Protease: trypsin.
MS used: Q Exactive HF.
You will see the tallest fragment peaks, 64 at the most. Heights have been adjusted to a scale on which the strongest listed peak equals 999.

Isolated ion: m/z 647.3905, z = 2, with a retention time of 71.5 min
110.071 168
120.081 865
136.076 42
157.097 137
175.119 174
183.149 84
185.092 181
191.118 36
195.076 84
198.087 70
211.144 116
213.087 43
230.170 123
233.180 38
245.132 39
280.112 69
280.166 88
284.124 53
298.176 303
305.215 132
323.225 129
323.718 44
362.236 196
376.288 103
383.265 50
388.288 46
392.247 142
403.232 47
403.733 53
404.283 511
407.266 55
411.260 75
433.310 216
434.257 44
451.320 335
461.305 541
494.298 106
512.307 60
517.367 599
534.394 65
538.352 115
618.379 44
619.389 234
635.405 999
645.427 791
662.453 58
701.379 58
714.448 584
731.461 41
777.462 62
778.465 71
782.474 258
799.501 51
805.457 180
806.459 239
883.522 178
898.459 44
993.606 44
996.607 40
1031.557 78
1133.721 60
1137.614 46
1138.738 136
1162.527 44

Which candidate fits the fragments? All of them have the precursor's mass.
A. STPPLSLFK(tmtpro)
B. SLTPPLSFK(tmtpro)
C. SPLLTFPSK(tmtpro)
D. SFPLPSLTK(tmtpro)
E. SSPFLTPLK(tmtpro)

Choice C, SPLLTFPSK(tmtpro). Match counts for b and y ions: 1 for A, 1 for B, 10 for C, 1 for D and 1 for E.

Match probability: 99%
Identified fragments: y1 = 451.32 | y2 = 538.35 | y3 = 635.41 | y4 = 782.47 | y5 = 883.52 | y6 = 996.61 | b2 = 185.09 | b3 = 298.18 | b4 = 411.26 | b5 = 512.31 | y1-18 = 433.31 | y3-17 = 618.38 | b3-18 = 280.17 | b5-18 = 494.30 | a2 = 157.10 | a4 = 383.27 | immonium F = 120.08 | intact tag = 305.22